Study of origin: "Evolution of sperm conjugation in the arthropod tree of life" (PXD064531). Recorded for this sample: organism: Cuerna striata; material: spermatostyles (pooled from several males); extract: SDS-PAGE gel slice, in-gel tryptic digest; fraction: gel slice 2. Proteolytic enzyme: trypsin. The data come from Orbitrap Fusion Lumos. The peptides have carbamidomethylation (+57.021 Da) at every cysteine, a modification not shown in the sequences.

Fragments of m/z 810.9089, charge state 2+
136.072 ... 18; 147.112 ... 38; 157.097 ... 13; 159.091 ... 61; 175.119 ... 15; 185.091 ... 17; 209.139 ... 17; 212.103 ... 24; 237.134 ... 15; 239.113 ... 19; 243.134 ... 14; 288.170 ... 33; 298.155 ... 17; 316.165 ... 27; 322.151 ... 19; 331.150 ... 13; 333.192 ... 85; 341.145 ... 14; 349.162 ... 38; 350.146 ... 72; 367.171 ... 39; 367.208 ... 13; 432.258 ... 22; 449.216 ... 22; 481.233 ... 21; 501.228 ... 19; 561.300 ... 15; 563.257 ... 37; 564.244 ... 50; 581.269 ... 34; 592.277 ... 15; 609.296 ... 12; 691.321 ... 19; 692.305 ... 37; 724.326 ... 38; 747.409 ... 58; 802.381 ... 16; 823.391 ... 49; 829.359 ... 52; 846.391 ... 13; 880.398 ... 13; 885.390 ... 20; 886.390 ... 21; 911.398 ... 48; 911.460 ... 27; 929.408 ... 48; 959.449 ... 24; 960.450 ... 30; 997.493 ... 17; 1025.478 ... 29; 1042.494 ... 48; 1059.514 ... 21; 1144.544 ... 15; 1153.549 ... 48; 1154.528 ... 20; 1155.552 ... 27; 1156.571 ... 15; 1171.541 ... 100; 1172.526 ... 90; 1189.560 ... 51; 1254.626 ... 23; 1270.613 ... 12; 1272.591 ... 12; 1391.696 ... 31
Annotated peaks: 1171.541 is b(10)-H2O, 1172.526 is b(10)-NH3, 333.192 is y(2), 350.146 is b(3)-NH3, 159.091 is Imm-W, 829.359 is b(7)-NH3, 1189.560 is b(10), 564.244 is b(5)-NH3, 1042.494 is b(9)-H2O, 929.408 is b(8)-H2O, 367.171 is b(3), 349.162 is b(3)-H2O, 147.112 is y(1), 563.257 is b(5)-H2O, 692.305 is b(6)-NH3, 581.269 is b(5), 1391.696 is y(11), 316.165 is y(2)-NH3, 212.103 is b(2)-H2O, 1254.626 is y(10), 449.216 is b(4)-NH3, 432.258 is y(3), 239.113 is internal TH, 691.321 is b(6)-H2O, 209.139 is internal HV-CO, 802.381 is p-NH3++, 561.300 is y(4), 237.134 is internal HV, 243.134 is internal LE, 846.391 is b(7), 1270.613 is b(11)-H2O
Likeliest peptide: QTHVDQHTLEVWK - very strong, 99%
Chemical formula: C72H109N21O22
Calculated monoisotopic mass: 1619.8056 Da
Backbone bonds with an ion: 8 of 12
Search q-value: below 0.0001
Protein: Uncharacterized protein (g.24733, A0A1B6GIP3)
Location: 686-698
Measured neutral mass: 1619.803 Da
Order not fixed by the main ion series: Q1-T2, V4-D5, Q6-H7, T8-L9